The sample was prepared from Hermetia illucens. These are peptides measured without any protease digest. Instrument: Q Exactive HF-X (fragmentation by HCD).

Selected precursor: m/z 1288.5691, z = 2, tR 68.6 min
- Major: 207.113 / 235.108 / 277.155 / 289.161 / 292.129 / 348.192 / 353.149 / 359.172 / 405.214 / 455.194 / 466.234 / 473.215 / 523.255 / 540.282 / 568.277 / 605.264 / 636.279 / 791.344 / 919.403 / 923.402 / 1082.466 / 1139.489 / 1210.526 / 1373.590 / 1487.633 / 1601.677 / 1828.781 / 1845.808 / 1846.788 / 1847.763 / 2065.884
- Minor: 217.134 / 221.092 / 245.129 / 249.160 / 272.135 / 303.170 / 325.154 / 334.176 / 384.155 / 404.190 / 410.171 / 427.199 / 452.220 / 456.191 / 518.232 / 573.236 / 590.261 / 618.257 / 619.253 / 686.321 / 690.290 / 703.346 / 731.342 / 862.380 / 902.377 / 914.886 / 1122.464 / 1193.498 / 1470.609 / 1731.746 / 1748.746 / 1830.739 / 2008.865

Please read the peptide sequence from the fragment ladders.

The precursor sits at m/z 1288.5691 with charge 2+, so the neutral mass is 2575.124 Da.

y ladder, starting at 19.018 for water plus a proton, read from the C-terminus:
y2 289.161: +270.143 = possibly N + R
y3 404.190: +115.029 = D
y4 518.232: +114.042 = N
y5 605.264: +87.032 = S
y6 791.344: +186.080 = W
y7 862.380: +71.036 = A
y8 919.403: +57.023 = G
y9 1082.466: +163.063 = Y
y10 1139.489: +57.023 = G
y11 1210.526: +71.037 = A
y12 1373.590: +163.064 = Y
y13 1487.633: +114.043 = N
y14 1601.677: +114.044 = N
y15 1748.746: +147.069 = F
y16 1845.808: +97.062 = P
y17 2008.865: +163.057 = Y
y18 2065.884: +57.019 = G
From the last y ion to the whole peptide (MH+): 510.25 = residues left unassigned

b ladder from the N-terminus, baseline proton = 1.007:
b2 235.108: +234.101 = possibly A + Y, or F + S, or H + P
b3 348.192: +113.084 = L/I
b5 568.277: +220.085 = possibly G + Y
b6 731.342: +163.065 = Y

Across the two ladders, b 348.192 to the complement of y 2065.884: 163.06 = Y

Result: (234.101 Da)LYGYPFNNYAGYGAWSND(270.143 Da), incomplete where a mass is shown. Mass does not tell L from I, so L stands for either.

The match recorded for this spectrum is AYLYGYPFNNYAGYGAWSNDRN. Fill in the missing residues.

- AY: calculated 234.100, observed 234.101
- RN: calculated 270.144, observed 270.143
Its calculated mass is 2575.119 Da, and the precursor gives 2575.124.

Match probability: 0.99
Ions assigned: 289.161 [y2]; 404.190 [y3]; 518.232 [y4]; 605.264 [y5]; 791.344 [y6]; 862.380 [y7]; 919.403 [y8]; 1082.466 [y9]; 1139.489 [y10]; 1210.526 [y11]; 1373.590 [y12]; 1487.633 [y13]; 1601.677 [y14]; 1748.746 [y15]; 1845.808 [y16]; 923.402 [y16(2+)]; 2008.865 [y17]; 2065.884 [y18]; 235.108 [b2]; 348.192 [b3]; 568.277 [b5]; 731.342 [b6]; 272.135 [y2-NH3]; 902.377 [y8-NH3]; 1122.464 [y10-NH3]; 1193.498 [y11-NH3]; 1470.609 [y13-NH3]; 1828.781 [y16-NH3]; 914.886 [y16-NH3(2+)]; 207.113 [a2]; 540.282 [a5]; 703.346 [a6]; 217.134 [internal PF-CO]; 221.092 [internal YG]; 245.129 [internal PF]; 249.160 [internal YL-CO]; 277.155 [internal YL]; 292.129 [internal YAG]; 334.176 [internal LYG]; 359.172 [internal PFN]; 384.155 [internal YGY]; 455.194 [internal YAGY]; 473.215 [internal PFNN]; 636.279 [internal PFNNY]